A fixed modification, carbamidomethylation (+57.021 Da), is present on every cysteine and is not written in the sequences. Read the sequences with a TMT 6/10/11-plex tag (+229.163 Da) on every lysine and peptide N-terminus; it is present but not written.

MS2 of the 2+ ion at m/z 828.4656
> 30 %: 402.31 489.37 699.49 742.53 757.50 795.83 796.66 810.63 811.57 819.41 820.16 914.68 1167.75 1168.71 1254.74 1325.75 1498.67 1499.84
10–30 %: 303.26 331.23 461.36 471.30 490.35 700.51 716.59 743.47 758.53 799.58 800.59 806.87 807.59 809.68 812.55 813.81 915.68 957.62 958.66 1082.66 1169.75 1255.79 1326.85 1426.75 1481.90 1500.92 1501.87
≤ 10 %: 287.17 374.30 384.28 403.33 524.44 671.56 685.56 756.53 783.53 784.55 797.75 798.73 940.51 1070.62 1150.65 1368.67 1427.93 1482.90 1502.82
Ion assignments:
ion	m/z
y7	742.53
y9 +QS	957.62
y10 +L	1070.62
y11 +P	1167.75
y12 +S	1254.74
y13 +A	1325.75
b1 +T	331.23
b2 +A	402.31
b3 +S	489.37
b5 +PL	699.49
b7 +QS	914.68
b9 +PA	1082.66
b12 +SQA	1368.67
b13 +L	1481.90
y9-NH3	940.51
y11-NH3	1150.65
b2-H2O	384.28
b3-H2O	471.30
b6-H2O	809.68
a1	303.26
a2	374.30
a3	461.36
a5	671.56
a6	799.58
prec-H2O²⁺	819.41
b2 iso1	403.33
b3 iso1	490.35
b5 iso1	700.51
y7 iso1	743.47
b7 iso1	915.68
y9 iso1	958.66
y11 iso1	1168.71
y12 iso1	1255.79
y13 iso1	1326.85
b13 iso1	1482.90
Peptide candidates:
1) TASPLQSPASQALR (almost certain, 99%)
Molecular formula: C68[13C]4H123N20[15N]O23
Calculated mass: 1654.9205 Da
Explained intensity: 56%
Species: Synechococcus elongatus
Stretches of unproven order: Q6-S7, P8-A9, S10-A12

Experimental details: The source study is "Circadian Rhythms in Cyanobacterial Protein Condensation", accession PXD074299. The sample was obtained from Synechococcus elongatus PCC 7942 = FACHB-805. The sample: strain: PCC 7942; time: dusk; extract: insoluble pellet fraction. Proteolysis: trypsin. MS2 spectra: CID, acquired on Orbitrap Fusion Lumos. Fragment masses are of low resolution, good to about 0.5 m/z.